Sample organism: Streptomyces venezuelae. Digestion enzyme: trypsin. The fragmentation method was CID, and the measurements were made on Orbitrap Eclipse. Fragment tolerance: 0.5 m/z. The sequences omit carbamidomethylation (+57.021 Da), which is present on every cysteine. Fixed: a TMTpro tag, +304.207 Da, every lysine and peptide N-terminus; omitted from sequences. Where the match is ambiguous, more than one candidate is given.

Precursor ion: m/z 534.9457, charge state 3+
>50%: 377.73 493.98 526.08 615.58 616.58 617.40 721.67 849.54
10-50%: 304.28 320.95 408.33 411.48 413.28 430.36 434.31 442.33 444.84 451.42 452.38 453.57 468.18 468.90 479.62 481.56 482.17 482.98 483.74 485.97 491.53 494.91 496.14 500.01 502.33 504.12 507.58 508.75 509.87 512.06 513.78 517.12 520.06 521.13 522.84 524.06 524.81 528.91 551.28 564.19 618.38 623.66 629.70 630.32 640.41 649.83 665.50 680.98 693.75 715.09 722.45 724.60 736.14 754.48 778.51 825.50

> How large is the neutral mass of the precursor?
1601.815 Da, found by subtracting 1.00728 from the m/z and multiplying the difference by 3.

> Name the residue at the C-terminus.
Residue: arginine (R).

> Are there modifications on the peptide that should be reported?
None to report.

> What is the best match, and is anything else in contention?
YFYAHDEVVR
Est. probability: 0.99

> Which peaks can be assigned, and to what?
* 377.73 = y6^2+
* 617.40 = y5
* 849.54 = b4
* 493.98 = b5^2+
* 778.51 = b3
* 754.48 = y6
* 551.28 = b6^2+
* 715.09 = b9^2+
* 665.50 = b8^2+
* 413.28 = y7^2+
* 825.50 = y7
* 502.33 = y4
* 618.38 = y5 isotope